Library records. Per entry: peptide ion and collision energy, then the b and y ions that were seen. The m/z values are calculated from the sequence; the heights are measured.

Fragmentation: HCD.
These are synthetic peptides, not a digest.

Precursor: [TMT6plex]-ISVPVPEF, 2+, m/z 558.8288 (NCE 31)
166.09(50) "y1",295.13(50) "y2",343.25(50) "b1",392.18(660) "y3",430.29(60) "b2",529.35(410) "b3",626.41(100) "b4",725.48(1000) "b5"
951.57(30) "b7"

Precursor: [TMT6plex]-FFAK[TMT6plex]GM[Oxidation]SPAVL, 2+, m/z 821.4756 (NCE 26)
231.17(20) "y2",377.24(80) "b1",399.26(80) "y4",486.29(30) "y5",524.31(40) "b2",578.83(70) "b6^2",595.34(30) "b3",622.35(160) "b7^2"
690.35(20) "y7",706.39(350) "b9^2",755.93(1000) "b10^2",952.60(30) "b4",1118.64(20) "y9",1156.66(10) "b6",1243.69(30) "b7",1265.71(30) "y10"

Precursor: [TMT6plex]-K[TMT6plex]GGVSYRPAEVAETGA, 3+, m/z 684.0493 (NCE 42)
147.08(1000) "y2",248.12(330) "y3",294.22(85) "b1^2",322.73(53) "b2^2",351.24(149) "b3^2",400.77(149) "b4^2",444.29(255) "b5^2",525.82(149) "b6^2"
587.43(138) "b1",603.87(213) "b7^2",687.92(85) "b9^2",701.47(43) "b3",752.44(873) "b10^2",800.54(64) "b4",801.97(319) "b11^2",837.49(298) "b12^2"
887.57(64) "b5",902.01(213) "b13^2",1050.63(64) "b6",1250.60(32) "y12",1463.71(43) "y15"

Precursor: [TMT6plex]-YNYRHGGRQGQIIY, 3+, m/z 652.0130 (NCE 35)
182.08(548) "y1",295.17(323) "y2",393.23(129) "b1",413.72(1000) "b4^2",482.25(129) "b5^2",507.28(645) "b2",564.80(65) "y10^2",617.33(97) "b8^2"
670.34(323) "b3",709.87(355) "b10^2",724.38(97) "y12^2",773.89(290) "b11^2",781.40(129) "y13^2",826.44(97) "b4",830.44(161) "b12^2",991.53(290) "y9"
1128.59(387) "y10"

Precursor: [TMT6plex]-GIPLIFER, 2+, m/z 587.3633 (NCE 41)
175.12(920) "y1",287.19(740) "b1",304.16(80) "y2",387.73(10) "y6^2",400.28(980) "b2",451.23(100) "y3",497.33(110) "b3",564.31(80) "y4"
610.41(1000) "b4",677.40(50) "y5",723.50(400) "b5",774.45(670) "y6",870.57(90) "b6",887.53(60) "y7"

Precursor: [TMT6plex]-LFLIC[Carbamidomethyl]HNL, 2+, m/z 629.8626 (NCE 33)
132.10(20) "y1",246.14(110) "y2",343.25(220) "b1",383.20(280) "y3",490.32(180) "b2",507.29(390) "b6^2",543.23(110) "y4",564.32(890) "b7^2"
603.41(560) "b3",716.49(790) "b4",876.52(1000) "b5",1013.58(90) "b6"

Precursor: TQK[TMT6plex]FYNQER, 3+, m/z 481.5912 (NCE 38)
175.12(370) "y1",230.11(420) "b2",294.19(500) "b3^2",304.16(60) "y2",432.22(170) "y3",546.26(780) "y4",587.37(230) "b3",607.33(1000) "y7^2"
671.36(100) "y8^2",709.33(590) "y5",734.44(20) "b4",856.39(390) "y6"

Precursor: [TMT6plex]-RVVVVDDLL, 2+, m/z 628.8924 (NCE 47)
132.10(180) "y1",245.19(90) "y2",342.24(390) "b4^2",386.27(370) "b1",391.78(240) "b5^2",449.29(1000) "b6^2",485.34(110) "b2",506.80(930) "b7^2"
584.41(350) "b3",683.48(370) "b4",782.54(80) "b5",897.57(370) "b6",1012.60(410) "b7"

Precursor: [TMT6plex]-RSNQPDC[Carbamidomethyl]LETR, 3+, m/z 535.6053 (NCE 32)
175.12(170) "y1",237.16(30) "b2^2",276.17(660) "y2",294.18(90) "b3^2",358.21(90) "b4^2",405.21(50) "y3",406.73(20) "b5^2",445.71(100) "y7^2"
464.25(530) "b6^2",518.29(50) "y4",544.26(130) "b7^2",600.80(150) "b8^2",665.32(1000) "b9^2",678.32(210) "y5",715.40(20) "b4",715.85(80) "b10^2"
793.35(70) "y6",890.40(230) "y7"